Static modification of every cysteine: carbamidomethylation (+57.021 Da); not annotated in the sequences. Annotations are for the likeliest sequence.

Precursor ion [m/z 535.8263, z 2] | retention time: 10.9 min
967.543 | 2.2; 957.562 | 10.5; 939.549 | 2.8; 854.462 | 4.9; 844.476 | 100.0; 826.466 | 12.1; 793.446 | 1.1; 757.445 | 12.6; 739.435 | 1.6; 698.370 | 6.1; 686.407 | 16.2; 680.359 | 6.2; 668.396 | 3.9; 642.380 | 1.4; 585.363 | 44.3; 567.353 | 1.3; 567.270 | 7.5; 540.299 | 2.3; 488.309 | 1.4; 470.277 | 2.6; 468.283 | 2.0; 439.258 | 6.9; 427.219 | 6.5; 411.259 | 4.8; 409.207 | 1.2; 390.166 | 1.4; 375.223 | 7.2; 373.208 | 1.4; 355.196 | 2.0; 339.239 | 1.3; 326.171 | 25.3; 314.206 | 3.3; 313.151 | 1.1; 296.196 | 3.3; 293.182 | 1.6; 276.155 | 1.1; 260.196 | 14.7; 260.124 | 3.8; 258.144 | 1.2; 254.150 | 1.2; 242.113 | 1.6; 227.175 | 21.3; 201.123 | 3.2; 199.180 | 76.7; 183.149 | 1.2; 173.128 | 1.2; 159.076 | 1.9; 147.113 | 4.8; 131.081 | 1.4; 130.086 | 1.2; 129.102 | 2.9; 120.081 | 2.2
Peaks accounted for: y1-H2O 129.10; y1-NH3 130.09; y1 147.11; a2 199.18; b2 227.18; y2 260.20; y3 375.22; y8-H2O^2 470.28; y4 488.31; b7-H2O 793.45; y7-H2O 826.47; y7 844.48; y8-H2O 939.55; y8 957.56
Likeliest peptide: IIQLDLDLK 0.99
Modifications: none; Chemical formula: C49H87N11O15; Theoretical neutral mass: 1069.6383 Da; Precursor mass error: -0.2 ppm; Share of listed intensity explained: 57%; Order not fixed by the main ion series: Q3-D5

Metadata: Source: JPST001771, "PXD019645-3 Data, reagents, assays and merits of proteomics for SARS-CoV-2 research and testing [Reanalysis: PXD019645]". The sample: material: cells. The protease used was trypsin. Run on Orbitrap Fusion Lumos.